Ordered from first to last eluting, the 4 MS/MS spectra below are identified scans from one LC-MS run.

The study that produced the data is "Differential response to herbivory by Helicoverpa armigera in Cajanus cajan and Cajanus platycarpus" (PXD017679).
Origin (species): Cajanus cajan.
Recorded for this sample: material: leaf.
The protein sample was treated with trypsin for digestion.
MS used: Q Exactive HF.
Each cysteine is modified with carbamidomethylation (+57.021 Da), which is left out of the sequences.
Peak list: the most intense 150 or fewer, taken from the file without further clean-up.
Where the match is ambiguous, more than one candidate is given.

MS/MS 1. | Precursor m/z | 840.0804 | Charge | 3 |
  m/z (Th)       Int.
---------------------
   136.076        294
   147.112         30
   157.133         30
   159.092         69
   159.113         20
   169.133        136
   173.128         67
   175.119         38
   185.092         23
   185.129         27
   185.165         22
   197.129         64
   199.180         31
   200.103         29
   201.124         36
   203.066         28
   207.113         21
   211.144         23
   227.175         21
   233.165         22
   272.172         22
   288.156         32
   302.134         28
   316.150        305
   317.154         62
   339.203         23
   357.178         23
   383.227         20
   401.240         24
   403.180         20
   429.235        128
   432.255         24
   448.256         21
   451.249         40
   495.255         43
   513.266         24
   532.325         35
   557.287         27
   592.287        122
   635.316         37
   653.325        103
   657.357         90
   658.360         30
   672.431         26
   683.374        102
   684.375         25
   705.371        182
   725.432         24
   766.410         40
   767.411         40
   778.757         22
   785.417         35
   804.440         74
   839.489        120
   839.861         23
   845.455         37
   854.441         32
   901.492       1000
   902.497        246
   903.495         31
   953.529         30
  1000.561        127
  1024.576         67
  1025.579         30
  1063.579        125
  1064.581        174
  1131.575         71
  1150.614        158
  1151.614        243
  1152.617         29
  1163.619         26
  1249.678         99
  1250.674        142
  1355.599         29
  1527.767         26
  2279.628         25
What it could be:
  AIAQEVGNAVDDDGYVPVICGLSR | 0.90
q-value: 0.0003
Order not shown by the fragments: A1-I2, A3-E5, V6-A9, V10-G14, G21-S23
Peak identities: [(175.119, "y1"), (432.255, "y4"), (592.287, "y5"), (705.371, "y6"), (804.440, "y7"), (901.492, "y8"), (451.249, "y8²⁺"), (1000.561, "y9"), (1163.619, "y10"), (185.129, "b2"), (513.266, "b5"), (854.441, "b9"), (1355.599, "b14"), (495.255, "b5-H2O"), (157.133, "a2"), (169.133, "internal VP-CO"), (173.128, "internal LS-CO"), (197.129, "internal VP"), (200.103, "internal AQ"), (201.124, "internal LS"), (357.178, "internal QEV"), (136.076, "imm. Y"), (902.497, "y8 M+1"), (903.495, "y8 M+2")]
Apparently also in the isolation window: SDIIVSPSILSANFSK (2+), giving y1 147.112, b2 203.066, b3 316.150, b4 429.235, y6 653.325, y7 766.410, y10 1063.579, y11 1150.614, y12 1249.678

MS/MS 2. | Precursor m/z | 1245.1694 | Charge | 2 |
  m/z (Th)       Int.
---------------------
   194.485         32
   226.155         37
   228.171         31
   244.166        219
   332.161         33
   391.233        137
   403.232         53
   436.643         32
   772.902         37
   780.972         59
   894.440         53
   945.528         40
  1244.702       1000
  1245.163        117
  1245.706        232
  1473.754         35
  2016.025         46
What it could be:
  VKVFPSGSNESVEIAAGDLVVFPK | 0.90
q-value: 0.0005
Order not shown by the fragments: V1-K2, V3-F4, P5-I14, A16-D18, L19-V21, P23-K24
Peak identities: [(244.166, "y2"), (391.233, "y3"), (945.528, "y9"), (2016.025, "y20"), (228.171, "b2"), (1473.754, "b14"), (772.902, "b15²⁺"), (894.440, "b18²⁺"), (226.155, "y2-H2O"), (1245.163, "parent²⁺"), (332.161, "internal FPS")]

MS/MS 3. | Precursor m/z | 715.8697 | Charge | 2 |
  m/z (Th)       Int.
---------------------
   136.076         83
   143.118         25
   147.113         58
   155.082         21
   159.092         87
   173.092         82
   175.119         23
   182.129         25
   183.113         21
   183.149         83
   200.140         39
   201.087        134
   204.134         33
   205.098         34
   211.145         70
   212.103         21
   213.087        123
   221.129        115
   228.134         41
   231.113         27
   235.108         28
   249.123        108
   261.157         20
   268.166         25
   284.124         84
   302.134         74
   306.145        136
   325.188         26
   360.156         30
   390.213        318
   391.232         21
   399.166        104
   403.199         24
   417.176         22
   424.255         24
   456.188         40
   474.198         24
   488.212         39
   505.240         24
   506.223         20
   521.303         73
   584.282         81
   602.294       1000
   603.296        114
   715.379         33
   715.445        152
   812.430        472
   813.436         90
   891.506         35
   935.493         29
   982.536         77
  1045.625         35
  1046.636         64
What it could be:
  AETFGIPIPDWGK | 0.99
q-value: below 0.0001
Order not shown by the fragments: A1-E2, P7-I8
Peak identities: [(147.113, "y1"), (204.134, "y2"), (390.213, "y3"), (505.240, "y4"), (602.294, "y5"), (812.430, "y7"), (982.536, "y9"), (201.087, "b2"), (302.134, "b3"), (506.223, "b5"), (584.282, "y5-H2O"), (284.124, "b3-H2O"), (488.212, "b5-H2O"), (173.092, "a2"), (183.149, "internal IP-CO"), (205.098, "internal FG"), (211.145, "internal IP"), (213.087, "internal PD"), (221.129, "internal TF-CO"), (231.113, "internal TF-H2O"), (249.123, "internal TF"), (268.166, "internal GIP"), (306.145, "internal TFG"), (399.166, "internal PDW"), (456.188, "internal PDWG"), (159.092, "imm. W"), (603.296, "y5 M+1"), (813.436, "y7 M+1")]

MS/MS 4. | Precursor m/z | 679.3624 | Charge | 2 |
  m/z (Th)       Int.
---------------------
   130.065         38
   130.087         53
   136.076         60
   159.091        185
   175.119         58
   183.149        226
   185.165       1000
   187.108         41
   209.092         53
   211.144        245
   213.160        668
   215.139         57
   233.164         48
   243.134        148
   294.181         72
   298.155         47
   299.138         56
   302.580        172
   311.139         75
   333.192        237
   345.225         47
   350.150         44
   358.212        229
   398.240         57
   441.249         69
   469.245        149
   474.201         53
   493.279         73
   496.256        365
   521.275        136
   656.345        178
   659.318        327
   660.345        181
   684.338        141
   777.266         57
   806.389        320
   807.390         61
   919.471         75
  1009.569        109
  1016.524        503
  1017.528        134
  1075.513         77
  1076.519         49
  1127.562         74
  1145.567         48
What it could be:
  VLEPLFYYWK | 0.99
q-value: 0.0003
Order not shown by the fragments: V1-L2, W9-K10
Peak identities: [(333.192, "y2"), (496.256, "y3"), (659.318, "y4"), (806.389, "y5"), (919.471, "y6"), (1016.524, "y7"), (1145.567, "y8"), (213.160, "b2"), (130.087, "y1-NH3"), (1127.562, "y8-H2O"), (185.165, "a2"), (183.149, "internal PL-CO"), (211.144, "internal PL"), (215.139, "internal LE-CO"), (243.134, "internal LE"), (311.139, "internal FY"), (350.150, "internal YW"), (358.212, "internal PLF"), (474.201, "internal FYY"), (521.275, "internal PLFY"), (684.338, "internal PLFYY"), (136.076, "imm. Y"), (159.091, "imm. W"), (807.390, "y5 M+1"), (1017.528, "y7 M+1")]